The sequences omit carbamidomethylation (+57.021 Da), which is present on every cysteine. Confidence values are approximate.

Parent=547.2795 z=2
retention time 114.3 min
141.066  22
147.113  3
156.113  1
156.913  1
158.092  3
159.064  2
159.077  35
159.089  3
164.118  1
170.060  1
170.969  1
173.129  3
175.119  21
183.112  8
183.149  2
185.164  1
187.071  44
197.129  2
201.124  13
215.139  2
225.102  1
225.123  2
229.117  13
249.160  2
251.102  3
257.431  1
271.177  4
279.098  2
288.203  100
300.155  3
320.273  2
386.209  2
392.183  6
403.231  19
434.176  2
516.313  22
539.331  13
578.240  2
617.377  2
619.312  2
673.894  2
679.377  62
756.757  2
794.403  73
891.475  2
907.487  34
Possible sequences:
1. GELDYLDLR	tentative
2. GELDYIDLR	tentative
Mass alone cannot separate the I and L versions.
Precursor neutral mass: 1092.544 Da
Annotated peaks (best match):
  175.119 y1
  288.203 y2
  403.231 y3
  516.313 y4
  679.377 y5
  794.403 y6
  907.487 y7
  187.071 b2
  300.155 b3
  578.240 b5
  158.092 y1-NH3
  271.177 y2-NH3
  159.077 a2
  201.124 int(LD-CO)
  229.117 int(LD)
  251.102 int(DY-CO)
  279.098 int(DY)
  392.183 int(LDY)

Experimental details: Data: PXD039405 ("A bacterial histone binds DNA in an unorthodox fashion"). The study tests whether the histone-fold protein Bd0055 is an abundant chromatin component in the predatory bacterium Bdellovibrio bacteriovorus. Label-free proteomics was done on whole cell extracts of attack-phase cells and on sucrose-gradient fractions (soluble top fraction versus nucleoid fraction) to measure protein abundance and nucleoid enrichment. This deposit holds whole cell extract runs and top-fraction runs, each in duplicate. Sample conditions: organism: Bdellovibrio bacteriovorus; material: cells; extract: whole cell extract; method: Q Exactive, HCD, 120 min gradient. The digestion used trypsin. The experiment used HCD for fragmentation.